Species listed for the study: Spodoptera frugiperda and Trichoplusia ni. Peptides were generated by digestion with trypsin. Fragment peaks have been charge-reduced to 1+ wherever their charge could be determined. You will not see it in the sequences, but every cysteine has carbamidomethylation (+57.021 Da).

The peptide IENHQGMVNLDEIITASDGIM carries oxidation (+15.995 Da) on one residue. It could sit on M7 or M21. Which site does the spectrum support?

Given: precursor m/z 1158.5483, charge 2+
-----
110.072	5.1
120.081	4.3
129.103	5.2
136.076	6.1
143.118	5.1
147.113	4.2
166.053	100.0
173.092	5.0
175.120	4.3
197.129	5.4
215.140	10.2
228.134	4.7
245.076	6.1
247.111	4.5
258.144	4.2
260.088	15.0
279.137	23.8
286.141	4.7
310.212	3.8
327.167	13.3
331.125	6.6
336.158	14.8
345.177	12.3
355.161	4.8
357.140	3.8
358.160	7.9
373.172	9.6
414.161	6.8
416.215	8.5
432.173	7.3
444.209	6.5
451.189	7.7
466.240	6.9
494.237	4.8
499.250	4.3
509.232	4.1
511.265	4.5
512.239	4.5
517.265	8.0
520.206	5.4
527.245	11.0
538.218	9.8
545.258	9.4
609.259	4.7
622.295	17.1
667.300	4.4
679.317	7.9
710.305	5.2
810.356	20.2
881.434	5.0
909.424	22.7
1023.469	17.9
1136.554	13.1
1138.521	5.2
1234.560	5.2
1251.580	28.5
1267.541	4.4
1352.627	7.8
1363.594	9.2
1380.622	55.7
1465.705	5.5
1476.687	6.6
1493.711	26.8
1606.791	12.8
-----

The peptide is IENHQGMVNLDEIITASDGIM(ox), with the modification on M21. The modification must be on M21, not on M7, to fit y1 at 166.053, b11 at 1251.580 and b12 at 1380.622.

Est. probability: 99%
Assignments:
ion	m/z
immonium H	110.072
y1	166.053
internal TA	173.092
a2	215.140
internal NL	228.134
internal DE	245.076
internal SDG	260.088
y2	279.137
internal DGI	286.141
internal ASDG	331.125
y3	336.158
internal LDE	358.160
internal SDGI	373.172
y4	451.189
a4	466.240
b4	494.237
y5-H2O	520.206
y5	538.218
y6-CH4SO	545.258
y6	609.259
b5	622.295
b6	679.317
y7	710.305
b7	810.356
b16-NH3²⁺	881.434
b8	909.424
b9	1023.469
b10	1136.554
b11-NH3	1234.560
b11	1251.580
a12	1352.627
b12-NH3	1363.594
b12	1380.622
a13	1465.705
b13-NH3	1476.687
b13	1493.711
b14	1606.791